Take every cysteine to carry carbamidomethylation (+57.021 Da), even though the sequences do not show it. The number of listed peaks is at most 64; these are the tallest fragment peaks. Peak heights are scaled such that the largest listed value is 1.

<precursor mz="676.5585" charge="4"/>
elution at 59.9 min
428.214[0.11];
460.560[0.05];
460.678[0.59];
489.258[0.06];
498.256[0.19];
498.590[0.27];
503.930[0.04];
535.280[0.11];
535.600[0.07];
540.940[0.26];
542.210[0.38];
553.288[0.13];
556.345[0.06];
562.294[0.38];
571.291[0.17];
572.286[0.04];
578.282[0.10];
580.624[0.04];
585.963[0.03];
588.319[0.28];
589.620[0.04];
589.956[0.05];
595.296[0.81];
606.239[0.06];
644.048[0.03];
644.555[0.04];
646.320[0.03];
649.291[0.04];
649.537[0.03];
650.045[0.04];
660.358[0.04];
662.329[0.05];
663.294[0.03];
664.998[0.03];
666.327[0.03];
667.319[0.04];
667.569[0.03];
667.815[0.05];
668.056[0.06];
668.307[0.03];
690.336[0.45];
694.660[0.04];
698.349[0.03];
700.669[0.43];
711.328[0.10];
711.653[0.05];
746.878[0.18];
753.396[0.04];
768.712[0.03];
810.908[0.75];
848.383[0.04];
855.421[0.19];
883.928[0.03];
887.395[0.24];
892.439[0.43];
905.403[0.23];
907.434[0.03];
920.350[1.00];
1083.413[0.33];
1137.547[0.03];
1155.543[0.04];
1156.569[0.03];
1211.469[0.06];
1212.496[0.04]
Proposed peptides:
1. AGIPQHHPPMAQNLQYPDDSDDEK - 60%
Assigned peaks:
  460.56 b13^3
  460.68 y8^2
  498.26 b14^3
  498.59 b14^3 13C
  540.94 b15^3
  542.21 y9^2
  595.30 b16^3
  606.24 y10^2
  690.34 b13^2
  746.88 b14^2
  810.91 b15^2
  883.93 b16-NH3^2
  892.44 b16^2
  920.35 y8
  1083.41 y9
  1211.47 y10

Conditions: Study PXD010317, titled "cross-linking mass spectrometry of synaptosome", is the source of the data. Organism of origin: Mus musculus. Synaptosomes/microsomes isolated by sucrose-gradient centrifugation, cross-linked with 1 mM DSSO, reduced, alkylated, Lys-C/trypsin digested, SCX fractionated; C18 reversed-phase LC on Orbitrap with CID-MS2-MS3-ETD-MS2 acquisition. The sample: run type: fraction series; strain: C57BL/6; material: cerebellum; extract: synaptosome fraction; treatment: DSSO cross-linking; fraction: SCX fraction 17. For digestion, trypsin was used. Acquisition: CID on LTQ Orbitrap Elite.